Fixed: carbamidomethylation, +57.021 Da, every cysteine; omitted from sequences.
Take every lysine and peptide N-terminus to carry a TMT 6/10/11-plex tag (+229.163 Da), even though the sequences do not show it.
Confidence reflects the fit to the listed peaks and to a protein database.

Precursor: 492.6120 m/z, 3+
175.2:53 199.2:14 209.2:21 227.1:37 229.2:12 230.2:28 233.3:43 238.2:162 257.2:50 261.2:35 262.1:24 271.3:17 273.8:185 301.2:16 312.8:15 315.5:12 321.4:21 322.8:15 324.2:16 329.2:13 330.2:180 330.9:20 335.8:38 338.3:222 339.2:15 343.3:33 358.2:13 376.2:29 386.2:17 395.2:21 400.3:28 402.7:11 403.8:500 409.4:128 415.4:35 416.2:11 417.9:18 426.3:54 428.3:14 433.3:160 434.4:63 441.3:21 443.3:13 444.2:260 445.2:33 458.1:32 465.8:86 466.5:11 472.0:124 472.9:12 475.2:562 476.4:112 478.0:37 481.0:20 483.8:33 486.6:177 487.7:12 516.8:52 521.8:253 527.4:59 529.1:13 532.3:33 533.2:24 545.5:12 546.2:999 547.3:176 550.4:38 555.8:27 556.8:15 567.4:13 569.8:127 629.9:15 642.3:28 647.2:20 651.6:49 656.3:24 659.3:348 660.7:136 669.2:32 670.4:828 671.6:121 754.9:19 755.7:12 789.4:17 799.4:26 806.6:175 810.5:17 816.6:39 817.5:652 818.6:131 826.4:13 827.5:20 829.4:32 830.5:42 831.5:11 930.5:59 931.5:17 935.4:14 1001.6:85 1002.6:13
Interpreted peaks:
175.2  y1+
238.2  y3++
273.8  y4++
330.2  y5++
338.3  y2+
343.3  b1+
403.8  y6++
409.4  b5++
426.3  b2-H2O+
444.2  b2+
445.2  b2+ 13C
465.8  b6++
475.2  y3+
476.4  y3+ 13C
486.6  prec-H2O+++
516.8  y8++
546.2  y4+
547.3  y4+ 13C
569.8  b8++
659.3  y5+
670.4  b4+
799.4  b5-H2O+
817.5  b5+
818.6  b5+ 13C
930.5  b6+
931.5  b6+ 13C
1001.6  b7+
1002.6  b7+ 13C
Match: LTPEFLAHYR
Estimated probability: 99%
Not ruled out: none close
Chemical formula: C67[13C]4H107N16[15N]O17
Error: +0.4 ppm
Matched intensity: 71%
Bond coverage: 8 of 9
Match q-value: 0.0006
Species: Paratrimastix pyriformis
Precursor neutral mass: 1474.814 Da

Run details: Organism: Paratrimastix pyriformis. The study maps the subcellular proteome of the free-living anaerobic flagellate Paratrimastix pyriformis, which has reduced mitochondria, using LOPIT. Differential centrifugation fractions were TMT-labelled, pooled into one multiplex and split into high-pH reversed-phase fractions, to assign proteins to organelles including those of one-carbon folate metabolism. The sample: material: cells; tmt channels: differential centrifugation subcellular fractions (LOPIT). Peptides were produced with trypsin as the protease. Instrument: Orbitrap Fusion; fragmentation: CID. Fragment m/z values are accurate only to about 0.5.